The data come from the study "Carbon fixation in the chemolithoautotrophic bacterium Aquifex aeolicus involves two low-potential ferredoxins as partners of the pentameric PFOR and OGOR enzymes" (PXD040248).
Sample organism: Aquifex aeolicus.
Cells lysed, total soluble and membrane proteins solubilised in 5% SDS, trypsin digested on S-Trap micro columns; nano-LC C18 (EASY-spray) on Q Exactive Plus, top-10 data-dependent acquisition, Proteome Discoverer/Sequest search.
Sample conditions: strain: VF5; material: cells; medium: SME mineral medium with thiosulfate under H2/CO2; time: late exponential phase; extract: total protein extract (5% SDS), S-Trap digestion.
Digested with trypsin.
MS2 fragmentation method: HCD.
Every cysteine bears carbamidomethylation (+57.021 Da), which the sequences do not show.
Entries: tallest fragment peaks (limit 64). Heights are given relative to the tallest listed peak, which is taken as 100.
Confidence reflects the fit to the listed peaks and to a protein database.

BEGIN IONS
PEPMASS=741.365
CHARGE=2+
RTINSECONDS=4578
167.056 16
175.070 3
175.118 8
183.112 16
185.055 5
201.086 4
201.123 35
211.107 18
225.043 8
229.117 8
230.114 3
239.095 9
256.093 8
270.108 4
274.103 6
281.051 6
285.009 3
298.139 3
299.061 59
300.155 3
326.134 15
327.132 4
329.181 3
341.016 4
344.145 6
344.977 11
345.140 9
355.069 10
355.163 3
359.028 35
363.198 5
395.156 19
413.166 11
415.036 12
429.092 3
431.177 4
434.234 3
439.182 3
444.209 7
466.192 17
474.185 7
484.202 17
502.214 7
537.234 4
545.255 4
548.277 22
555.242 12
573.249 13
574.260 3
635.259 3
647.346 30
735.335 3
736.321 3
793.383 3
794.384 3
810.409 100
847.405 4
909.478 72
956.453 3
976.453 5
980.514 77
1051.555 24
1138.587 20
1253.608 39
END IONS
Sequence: EVDSAAVYVNASTR
Reliability: very high, 99%
Backbone bonds with an ion: 11 of 13 | From protein: Gamma-glutamyl phosphate reductase (proA, O67166) | Location: 364-377 | Neutral mass: 1480.715 Da | Order not shown by the fragments: E1-V2, S12-T13
Identified fragments:
* 175.118 = y1
* 363.198 = y3
* 434.234 = y4
* 548.277 = y5
* 647.346 = y6
* 810.409 = y7
* 909.478 = y8
* 980.514 = y9
* 1051.555 = y10
* 1138.587 = y11
* 1253.608 = y12
* 229.117 = b2
* 344.145 = b3
* 431.177 = b4
* 502.214 = b5
* 573.249 = b6
* 793.383 = y7-NH3
* 211.107 = b2-H2O
* 326.134 = b3-H2O
* 413.166 = b4-H2O
* 484.202 = b5-H2O
* 555.242 = b6-H2O
* 201.123 = a2
* 545.255 = a6
* 230.114 = int. SAA
* 256.093 = int. DSA-H2O
* 274.103 = int. DSA
* 329.181 = int. SAAV
* 345.140 = int. DSAA